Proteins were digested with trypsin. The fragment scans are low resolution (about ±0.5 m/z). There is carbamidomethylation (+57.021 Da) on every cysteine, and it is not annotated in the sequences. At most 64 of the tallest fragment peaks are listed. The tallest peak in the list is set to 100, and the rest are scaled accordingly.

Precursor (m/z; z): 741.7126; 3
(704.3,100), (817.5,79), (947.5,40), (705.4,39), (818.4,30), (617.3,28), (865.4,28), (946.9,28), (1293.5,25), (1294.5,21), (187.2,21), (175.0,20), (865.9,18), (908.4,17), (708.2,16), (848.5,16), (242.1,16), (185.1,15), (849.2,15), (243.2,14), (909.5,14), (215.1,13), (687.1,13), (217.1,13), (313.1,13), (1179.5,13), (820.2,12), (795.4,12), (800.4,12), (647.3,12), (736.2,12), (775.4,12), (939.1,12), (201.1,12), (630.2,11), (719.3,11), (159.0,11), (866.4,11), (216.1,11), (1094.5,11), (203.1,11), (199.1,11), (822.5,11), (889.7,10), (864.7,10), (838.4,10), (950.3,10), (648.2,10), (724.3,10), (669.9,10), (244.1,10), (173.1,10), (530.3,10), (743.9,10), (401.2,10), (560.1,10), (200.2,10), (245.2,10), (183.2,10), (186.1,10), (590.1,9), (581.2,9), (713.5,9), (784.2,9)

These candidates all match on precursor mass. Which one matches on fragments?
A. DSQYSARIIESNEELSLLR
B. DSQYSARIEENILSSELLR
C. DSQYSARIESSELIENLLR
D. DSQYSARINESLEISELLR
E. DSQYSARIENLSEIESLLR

The answer is B. Matches (b and y ions) = 11 for A, 17 for B, 9 for C, 11 for D and 12 for E.

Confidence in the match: confident, 99%
Assigned peaks: y1 at 175.0; b2-H2O at 185.1; y3++ at 201.1; b2 at 203.1; b3-H2O at 313.1; y3 at 401.2; y4 at 530.3; b5 at 581.2; b10++ at 590.1; y5 at 617.3; b11++ at 647.3; y6 at 704.3; y6 M+1 at 705.4; y7-NH3 at 800.4; y7 at 817.5; y7 M+1 at 818.4; y14++ at 822.5; b15-H2O++ at 838.4; y15++ at 865.4; y16++ at 947.5; b10 at 1179.5; b11 at 1293.5; b11 M+1 at 1294.5